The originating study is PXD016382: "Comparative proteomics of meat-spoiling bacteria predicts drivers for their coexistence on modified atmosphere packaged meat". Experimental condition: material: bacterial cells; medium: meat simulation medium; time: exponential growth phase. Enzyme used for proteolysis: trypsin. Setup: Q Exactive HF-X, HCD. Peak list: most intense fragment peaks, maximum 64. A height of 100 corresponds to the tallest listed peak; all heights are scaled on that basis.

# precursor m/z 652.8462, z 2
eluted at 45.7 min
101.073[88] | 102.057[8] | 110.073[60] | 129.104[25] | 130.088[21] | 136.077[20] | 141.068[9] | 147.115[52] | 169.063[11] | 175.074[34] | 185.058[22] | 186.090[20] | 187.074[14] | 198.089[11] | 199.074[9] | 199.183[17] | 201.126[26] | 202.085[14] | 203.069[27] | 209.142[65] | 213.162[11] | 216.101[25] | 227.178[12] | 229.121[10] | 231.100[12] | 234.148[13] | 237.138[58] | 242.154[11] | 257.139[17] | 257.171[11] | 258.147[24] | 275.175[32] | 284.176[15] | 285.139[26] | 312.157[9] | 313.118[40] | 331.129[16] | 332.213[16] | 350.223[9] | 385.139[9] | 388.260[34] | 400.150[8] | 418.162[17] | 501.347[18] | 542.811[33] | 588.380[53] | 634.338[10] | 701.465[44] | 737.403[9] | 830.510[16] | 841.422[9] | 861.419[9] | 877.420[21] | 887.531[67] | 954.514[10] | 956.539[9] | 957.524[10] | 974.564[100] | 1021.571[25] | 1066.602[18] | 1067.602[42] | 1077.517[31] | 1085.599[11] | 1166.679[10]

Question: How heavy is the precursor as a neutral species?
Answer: 1303.678 Da = 2 × (m/z − 1.00728).

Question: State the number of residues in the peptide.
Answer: It contains 12 residues.

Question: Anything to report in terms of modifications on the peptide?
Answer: The answer is no.

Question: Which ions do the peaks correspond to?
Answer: 147.115 is y1 | 275.175 is y2 | 388.260 is y3 | 501.347 is y4 | 588.380 is y5 | 701.465 is y6 | 830.510 is y7 | 887.531 is y8 | 974.564 is y9 | 203.069 is b2 | 331.129 is b3 | 418.162 is b4 | 129.104 is y1-H2O | 130.088 is y1-NH3 | 258.147 is y2-NH3 | 1085.599 is y10-NH3 | 542.811 is y10-H2O++ | 185.058 is b2-H2O | 313.118 is b3-H2O | 400.150 is b4-H2O | 175.074 is a2 | 169.063 is int GE-H2O | 187.074 is int GE | 198.089 is int SQ-H2O | 199.183 is int LL-CO | 201.126 is int LS | 216.101 is int SQ | 227.178 is int LL | 242.154 is int LQ | 101.073 is immonium Q | 102.057 is immonium E

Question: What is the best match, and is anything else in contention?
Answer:
1. DSQSGELSLLQK 99%